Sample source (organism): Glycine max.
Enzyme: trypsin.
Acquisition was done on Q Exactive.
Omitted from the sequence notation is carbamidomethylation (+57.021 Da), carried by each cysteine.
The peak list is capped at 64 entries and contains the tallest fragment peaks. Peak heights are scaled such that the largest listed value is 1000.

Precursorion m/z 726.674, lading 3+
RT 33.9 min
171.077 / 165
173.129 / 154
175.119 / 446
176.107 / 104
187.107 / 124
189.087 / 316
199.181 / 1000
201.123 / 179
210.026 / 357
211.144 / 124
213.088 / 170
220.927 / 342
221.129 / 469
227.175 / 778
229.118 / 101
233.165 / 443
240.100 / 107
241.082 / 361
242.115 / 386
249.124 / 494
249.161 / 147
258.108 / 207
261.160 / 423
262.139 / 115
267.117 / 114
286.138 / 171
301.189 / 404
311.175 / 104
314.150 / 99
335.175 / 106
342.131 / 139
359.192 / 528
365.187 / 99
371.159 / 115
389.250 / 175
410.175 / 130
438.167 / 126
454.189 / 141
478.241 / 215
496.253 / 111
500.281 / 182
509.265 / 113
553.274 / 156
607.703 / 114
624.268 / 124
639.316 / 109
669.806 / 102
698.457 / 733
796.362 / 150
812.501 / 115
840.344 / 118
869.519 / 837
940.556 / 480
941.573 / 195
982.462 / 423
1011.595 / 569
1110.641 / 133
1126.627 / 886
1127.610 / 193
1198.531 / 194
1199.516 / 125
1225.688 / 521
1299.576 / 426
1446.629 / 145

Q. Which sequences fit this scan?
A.
- [Acetyl]-AQETFLFTSESVNEGHPDK | 0.99

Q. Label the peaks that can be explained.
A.
- 262.139: y2
- 359.192: y3
- 496.253: y4
- 553.274: y5
- 796.362: y7
- 982.462: y9
- 1198.531: y11
- 1299.576: y12
- 1446.629: y13
- 242.115: b2
- 371.159: b3
- 478.241: y4-18
- 454.189: b4-18
Apparently also in the isolation window: ILVDAAGNPLVTLR, 2+, precursor 726.44. Ions: y1 175.119, b2 227.175, y3 389.250, y6 698.457, y7 812.501, y8 869.519, y9 940.556, y10 1011.595, y11 1126.627, y12 1225.688